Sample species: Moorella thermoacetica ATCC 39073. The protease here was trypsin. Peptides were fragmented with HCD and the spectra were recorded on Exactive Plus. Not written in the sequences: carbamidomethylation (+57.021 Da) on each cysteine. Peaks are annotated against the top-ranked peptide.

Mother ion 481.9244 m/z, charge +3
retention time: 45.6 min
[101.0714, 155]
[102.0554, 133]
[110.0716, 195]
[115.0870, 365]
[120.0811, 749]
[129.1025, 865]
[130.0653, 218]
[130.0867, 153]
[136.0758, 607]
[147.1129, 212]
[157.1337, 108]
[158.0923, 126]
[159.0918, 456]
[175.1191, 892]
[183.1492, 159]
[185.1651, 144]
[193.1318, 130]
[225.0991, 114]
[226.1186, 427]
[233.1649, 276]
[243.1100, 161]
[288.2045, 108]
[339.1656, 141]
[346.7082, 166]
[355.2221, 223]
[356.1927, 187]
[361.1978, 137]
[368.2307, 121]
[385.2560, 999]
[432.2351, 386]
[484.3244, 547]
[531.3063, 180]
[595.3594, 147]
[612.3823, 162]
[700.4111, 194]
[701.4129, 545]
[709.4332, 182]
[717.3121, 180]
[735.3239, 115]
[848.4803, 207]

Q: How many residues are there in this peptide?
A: The peptide is 12 residues long.

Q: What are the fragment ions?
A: 385.2560 -> y3, 175.1191 -> y1, 136.0758 -> Y immonium, 484.3244 -> y4, 226.1186 -> PQ internal, 355.2221 -> y6^2, 356.1927 -> b3, 709.4332 -> y6, 346.7082 -> y6-17^2, 612.3823 -> y5, 243.1100 -> b2, 101.0714 -> a1, 595.3594 -> y5-17, 339.1656 -> b3-17, 193.1318 -> y3^2, 158.0923 -> y1-17, 368.2307 -> y3-17, 225.0991 -> b2-18, 288.2045 -> y2

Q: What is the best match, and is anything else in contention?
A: QNLYTDPQVPIR
Probability: 99%

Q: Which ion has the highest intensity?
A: Assignment for m/z 385.2560: y3, i.e. the last 3 residues (PIR), charge 1+.

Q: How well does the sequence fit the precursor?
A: Theory gives m/z 481.9245; the error is then -0.3 ppm.

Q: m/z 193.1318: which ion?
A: It is y3^2 at m/z 193.1318: the last 3 residues (PIR), charge 2+.